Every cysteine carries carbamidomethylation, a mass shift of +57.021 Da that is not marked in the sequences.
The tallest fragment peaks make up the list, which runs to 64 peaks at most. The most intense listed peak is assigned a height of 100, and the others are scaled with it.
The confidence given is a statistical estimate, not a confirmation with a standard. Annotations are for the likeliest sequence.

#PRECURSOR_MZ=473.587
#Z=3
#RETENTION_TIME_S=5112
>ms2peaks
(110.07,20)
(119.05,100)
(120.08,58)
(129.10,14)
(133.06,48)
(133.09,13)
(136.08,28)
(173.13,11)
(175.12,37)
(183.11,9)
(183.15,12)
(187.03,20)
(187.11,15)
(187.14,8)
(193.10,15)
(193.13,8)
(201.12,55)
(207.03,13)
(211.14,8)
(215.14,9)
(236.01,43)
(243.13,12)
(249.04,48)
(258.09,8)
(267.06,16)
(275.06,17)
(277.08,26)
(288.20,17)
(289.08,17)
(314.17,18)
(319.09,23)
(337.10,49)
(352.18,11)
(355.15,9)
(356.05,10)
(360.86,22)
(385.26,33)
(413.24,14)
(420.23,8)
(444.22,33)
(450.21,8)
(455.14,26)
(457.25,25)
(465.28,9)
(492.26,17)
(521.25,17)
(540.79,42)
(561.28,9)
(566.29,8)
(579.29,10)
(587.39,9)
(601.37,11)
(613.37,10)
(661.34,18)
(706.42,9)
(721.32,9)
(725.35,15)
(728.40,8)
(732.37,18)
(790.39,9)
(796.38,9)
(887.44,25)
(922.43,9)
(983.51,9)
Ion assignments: y1 175.12, y3 450.21, y4 521.25, y6 725.35, y7 796.38, b2 243.13, b3 314.17, b4 413.24, y4-64 457.25, a2 215.14, Imm-F 120.08
Ranking:
1) IEAVPIAGFAQM[Oxidation]R	99%
Mods: oxidation on M12; Elemental formula: C63H103N17O18S; Calculated mass: 1417.7388 Da; Matched intensity: 17%; Bond coverage: 8 of 12; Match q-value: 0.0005; From protein: 3-oxoacyl-[acyl-carrier-protein] synthase 2 (kasB, P9WQD7); Organism: Mycobacterium tuberculosis; Order not fixed by the main ion series: I1-E2, P5-I6, G8-F9, Q11-M12

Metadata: The sample derives from Mycobacterium tuberculosis H37Rv. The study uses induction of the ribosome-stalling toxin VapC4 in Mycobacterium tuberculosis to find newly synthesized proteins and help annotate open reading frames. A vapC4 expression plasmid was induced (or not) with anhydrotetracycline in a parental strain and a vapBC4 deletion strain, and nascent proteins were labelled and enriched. Digestion: trypsin. Instrument of acquisition: Orbitrap Eclipse.